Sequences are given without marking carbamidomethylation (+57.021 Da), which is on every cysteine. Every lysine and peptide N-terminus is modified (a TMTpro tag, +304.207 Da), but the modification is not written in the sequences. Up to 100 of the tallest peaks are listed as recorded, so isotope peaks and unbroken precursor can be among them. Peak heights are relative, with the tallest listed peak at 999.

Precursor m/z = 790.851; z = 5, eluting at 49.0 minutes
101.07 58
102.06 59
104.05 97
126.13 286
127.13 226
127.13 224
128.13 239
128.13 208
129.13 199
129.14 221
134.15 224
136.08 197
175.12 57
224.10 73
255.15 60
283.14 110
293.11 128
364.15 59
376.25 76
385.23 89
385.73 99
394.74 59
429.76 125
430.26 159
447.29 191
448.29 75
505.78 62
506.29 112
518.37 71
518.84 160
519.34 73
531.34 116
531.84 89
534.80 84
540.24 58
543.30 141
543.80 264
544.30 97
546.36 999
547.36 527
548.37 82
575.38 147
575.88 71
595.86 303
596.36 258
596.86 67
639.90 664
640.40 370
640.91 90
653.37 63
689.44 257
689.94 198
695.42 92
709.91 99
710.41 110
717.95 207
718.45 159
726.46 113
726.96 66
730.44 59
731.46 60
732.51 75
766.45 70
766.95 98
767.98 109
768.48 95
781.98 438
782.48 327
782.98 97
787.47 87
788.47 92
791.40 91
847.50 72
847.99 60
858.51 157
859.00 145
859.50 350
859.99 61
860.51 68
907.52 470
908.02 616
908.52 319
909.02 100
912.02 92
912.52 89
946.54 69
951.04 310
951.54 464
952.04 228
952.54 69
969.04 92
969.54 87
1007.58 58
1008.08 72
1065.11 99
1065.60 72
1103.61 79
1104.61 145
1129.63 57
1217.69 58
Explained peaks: 175.12 (y1), 695.42 (y6), 531.34 (y9²⁺), 595.86 (y10²⁺), 653.37 (y11²⁺), 709.91 (y12²⁺), 766.45 (y13²⁺), 859.00 (y15²⁺), 907.52 (y16²⁺), 951.04 (y17²⁺), 1007.58 (y18²⁺), 518.84 (b4²⁺), 575.38 (b5²⁺), 639.90 (b6²⁺), 689.44 (b7²⁺), 717.95 (b8²⁺), 781.98 (b9²⁺), 847.50 (b10²⁺), 912.02 (b11²⁺), 969.04 (b12²⁺), 255.15 (y2-NH3), 283.14 (int. PGQ), 101.07 (immonium Q), 102.06 (immonium E), 104.05 (immonium M), 126.13 (reporter ion), 127.13 (reporter ion), 127.13 (reporter ion), 128.13 (reporter ion), 128.13 (reporter ion), 129.13 (reporter ion), 129.14 (reporter ion), 134.15 (reporter ion), 519.34 (b4²⁺ iso1), 531.84 (y9²⁺ iso1), 575.88 (b5²⁺ iso1), 596.36 (y10²⁺ iso1), 596.86 (y10²⁺ iso2), 640.40 (b6²⁺ iso1), 640.91 (b6²⁺ iso2), 689.94 (b7²⁺ iso1), 710.41 (y12²⁺ iso1), 718.45 (b8²⁺ iso1), 766.95 (y13²⁺ iso1), 782.48 (b9²⁺ iso1), 782.98 (b9²⁺ iso2), 847.99 (b10²⁺ iso1), 908.02 (y16²⁺ iso1), 908.52 (y16²⁺ iso2), 909.02 (y16²⁺ iso3), 912.52 (b11²⁺ iso1), 951.54 (y17²⁺ iso1), 952.04 (y17²⁺ iso2), 952.54 (y17²⁺ iso3), 969.54 (b12²⁺ iso1), 1008.08 (y18²⁺ iso1)
Putative IDs:
1) KIGELEVGQMENISPGQIIDEPIRPVNIPR (prob. 99%)
Molecular formula: C162[13C]14H295N43[15N]4O52S
Calculated monoisotopic mass: 3949.1956 Da
Intensity explained: 63%
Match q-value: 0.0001
Protein's organism: Mus musculus
Neutral mass: 3949.219 Da
Residues whose order the peaks leave open: K1-E4, G16-Q17, P22-R24, P25-P29

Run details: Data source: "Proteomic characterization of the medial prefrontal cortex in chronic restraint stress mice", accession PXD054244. The sample was prepared from Mus musculus. Recorded for this sample: material: medial prefrontal cortex. Protease used: trypsin. Data were collected on Orbitrap Fusion Lumos.